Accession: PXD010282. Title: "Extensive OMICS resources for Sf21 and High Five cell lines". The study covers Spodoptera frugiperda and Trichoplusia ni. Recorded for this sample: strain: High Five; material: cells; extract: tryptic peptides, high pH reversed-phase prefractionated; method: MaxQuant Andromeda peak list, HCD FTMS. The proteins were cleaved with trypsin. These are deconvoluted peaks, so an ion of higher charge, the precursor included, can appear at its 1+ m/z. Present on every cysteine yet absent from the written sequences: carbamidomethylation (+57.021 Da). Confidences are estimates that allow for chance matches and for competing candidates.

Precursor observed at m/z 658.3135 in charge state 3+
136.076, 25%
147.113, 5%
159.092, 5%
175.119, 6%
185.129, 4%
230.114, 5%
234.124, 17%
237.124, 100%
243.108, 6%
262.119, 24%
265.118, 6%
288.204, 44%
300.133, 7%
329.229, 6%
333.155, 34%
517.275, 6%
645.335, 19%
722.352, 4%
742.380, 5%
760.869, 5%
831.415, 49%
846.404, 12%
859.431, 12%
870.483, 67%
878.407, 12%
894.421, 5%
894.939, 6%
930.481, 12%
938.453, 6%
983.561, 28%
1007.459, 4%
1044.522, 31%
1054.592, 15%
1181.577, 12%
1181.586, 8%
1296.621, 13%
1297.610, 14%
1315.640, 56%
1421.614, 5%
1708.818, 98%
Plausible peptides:
1. TYGNQIDHNVWQNDLR: 0.99
Modifications: none | Monoisotopic mass: 1971.9187 Da | Error: -0.0 ppm | Cleavages seen: 10 of 15 | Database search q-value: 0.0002 | From protein: Protein abnormal spindle (LOC113492036, A0A7E5VA12) | Stretches of unproven order: T1-Y2, G3-I6, N13-D14
Marked peaks: 136.076: immonium Y | 159.092: immonium W | 175.119: y1+ | 237.124: a2+ | 243.108: int NQ | 265.118: b2+ | 288.204: y2+ | 300.133: int GNQ | 517.275: y4+ | 645.335: y5+ | 760.869: y12-NH3++ | 831.415: y6+ | 846.404: y14-NH3++ | 930.481: y7+ | 1044.522: y8+ | 1181.577: y9+ | 1296.621: y10+ | 1708.818: y14+